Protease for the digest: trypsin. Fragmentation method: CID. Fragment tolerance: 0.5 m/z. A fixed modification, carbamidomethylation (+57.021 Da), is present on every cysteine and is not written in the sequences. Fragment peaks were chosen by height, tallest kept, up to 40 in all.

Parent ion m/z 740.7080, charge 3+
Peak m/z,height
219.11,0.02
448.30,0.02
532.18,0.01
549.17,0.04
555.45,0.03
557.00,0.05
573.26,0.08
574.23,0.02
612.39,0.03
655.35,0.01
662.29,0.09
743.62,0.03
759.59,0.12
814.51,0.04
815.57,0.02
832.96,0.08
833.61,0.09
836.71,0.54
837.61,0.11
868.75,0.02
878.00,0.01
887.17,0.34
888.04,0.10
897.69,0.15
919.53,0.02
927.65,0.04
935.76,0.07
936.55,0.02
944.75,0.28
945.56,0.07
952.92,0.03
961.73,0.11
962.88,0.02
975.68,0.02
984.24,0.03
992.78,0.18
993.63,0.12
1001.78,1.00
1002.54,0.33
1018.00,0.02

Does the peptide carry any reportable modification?
Modifications to report: none.

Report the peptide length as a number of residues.
Residues: 19.

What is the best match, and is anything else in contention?
AFNDTWMIENALLKPEEAK (very high)

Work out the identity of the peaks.
b2: 219.11
b4: 448.30
b5: 549.17
y10++: 557.00
y5: 573.26
y5 iso1: 574.23
y13++: 743.62
y7: 814.51
y7 iso1: 815.57
y14++: 836.71
y15++: 887.17
y8: 927.65
y16++: 944.75
y17-H2O++ or b17-H2O++: 992.78
y17++: 1001.78

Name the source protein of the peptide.
Cystathionine beta-synthase (Bd3796, Q6MGX3, Bdellovibrio bacteriovorus), residues 312 to 330.

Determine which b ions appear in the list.
b2, b4 and b5.

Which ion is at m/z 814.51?
m/z 814.51 represents y7, namely the last 7 residues (LKPEEAK), charge 1+.